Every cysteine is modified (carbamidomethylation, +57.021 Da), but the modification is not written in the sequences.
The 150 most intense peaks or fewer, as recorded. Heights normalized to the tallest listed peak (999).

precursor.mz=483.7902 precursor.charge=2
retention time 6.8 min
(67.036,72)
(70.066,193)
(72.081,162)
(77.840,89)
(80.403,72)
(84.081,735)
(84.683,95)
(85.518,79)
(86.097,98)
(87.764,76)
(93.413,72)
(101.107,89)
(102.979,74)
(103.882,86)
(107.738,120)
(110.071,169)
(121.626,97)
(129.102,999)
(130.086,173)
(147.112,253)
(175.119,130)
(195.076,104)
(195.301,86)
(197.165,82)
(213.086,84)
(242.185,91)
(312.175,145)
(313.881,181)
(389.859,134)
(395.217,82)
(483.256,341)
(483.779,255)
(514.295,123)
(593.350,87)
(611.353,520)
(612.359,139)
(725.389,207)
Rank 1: KLNPPQAAK
Certainty: almost certain, 99%
Calculated mass: 965.5658 Da
Precursor error: +0.0 ppm
Explained intensity: 55%
Bond coverage: 4 of 8
Residues whose order the peaks leave open: K1-L2, P5-A8
Peak annotations:
y1-H2O	129.102
Imm-K-NH3	84.081
y6	611.353
y1	147.112
y7	725.389
Imm-P	70.066
y1-NH3	130.086
y6 M+1	612.359
y5	514.295
Imm-L/I	86.097
b2	242.185
a1	101.107

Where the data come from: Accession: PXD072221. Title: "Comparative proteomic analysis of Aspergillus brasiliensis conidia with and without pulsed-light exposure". Sample species: Aspergillus brasiliensis CBS 101740. Recorded for this sample: strain: CBS 101740; material: conidia; treatment: pulsed light; dose: 1.24 J/cm2. Protease for the digest: trypsin. Acquired on Q Exactive HF.